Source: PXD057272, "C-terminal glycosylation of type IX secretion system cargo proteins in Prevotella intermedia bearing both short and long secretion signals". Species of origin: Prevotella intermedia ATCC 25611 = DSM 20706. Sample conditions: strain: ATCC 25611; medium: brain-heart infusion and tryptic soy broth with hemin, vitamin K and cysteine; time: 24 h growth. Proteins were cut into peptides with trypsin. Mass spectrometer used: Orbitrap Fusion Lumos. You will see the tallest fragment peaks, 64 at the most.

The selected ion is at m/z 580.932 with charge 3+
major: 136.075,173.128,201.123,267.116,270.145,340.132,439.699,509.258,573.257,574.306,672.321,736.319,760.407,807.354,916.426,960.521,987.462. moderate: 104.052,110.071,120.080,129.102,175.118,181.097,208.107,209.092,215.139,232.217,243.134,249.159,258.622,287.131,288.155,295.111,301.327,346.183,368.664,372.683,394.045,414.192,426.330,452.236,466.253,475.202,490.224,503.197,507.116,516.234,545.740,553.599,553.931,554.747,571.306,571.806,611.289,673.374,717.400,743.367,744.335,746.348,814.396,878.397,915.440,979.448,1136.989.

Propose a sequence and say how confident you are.
QPMYLETAAYGHM[+15.9949]GR
Chance of being right: 99%
Alternatives: none

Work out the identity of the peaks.
| m/z | ion |
|---|---|
| 104.052 | immonium M |
| 110.071 | immonium H |
| 136.075 | immonium Y |
| 175.118 | y1 |
| 208.107 | b2-H2O |
| 209.092 | b2-NH3 |
| 215.139 | internal LE-CO |
| 243.134 | internal LE |
| 258.622 | y4++ |
| 267.116 | internal MY-CO |
| 287.131 | y5++ |
| 295.111 | internal MY |
| 340.132 | b3-NH3 |
| 368.664 | y6++ |
| 439.699 | y8++ |
| 452.236 | y4-CH4SO |
| 490.224 | y9++ |
| 503.197 | b4-NH3 |
| 509.258 | y5-CH4SO |
| 516.234 | y4 |
| 545.740 | y10-H2O++ |
| 554.747 | y10++ |
| 573.257 | y5 |
| 611.289 | y11++ |
| 672.321 | y6-CH4SO |
| 736.319 | y6 |
| 744.335 | b6-H2O |
| 807.354 | y7 |
| 814.396 | y8-CH4SO |
| 878.397 | y8 |
| 915.440 | y9-CH4SO |
| 916.426 | b8-H2O |
| 979.448 | y9 |
| 987.462 | b9-H2O |

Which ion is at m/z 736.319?
You are looking at y6 at m/z 736.319, which corresponds to the last 6 residues (YGHMGR), charge 1+.

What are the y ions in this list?
y1, y4, y5, y6, y7, y8, y9, y10 and y11.

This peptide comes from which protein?
S-adenosylmethionine synthase (metK, A0A1P8JIW5), residues 375 to 389.

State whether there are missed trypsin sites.
No missed sites.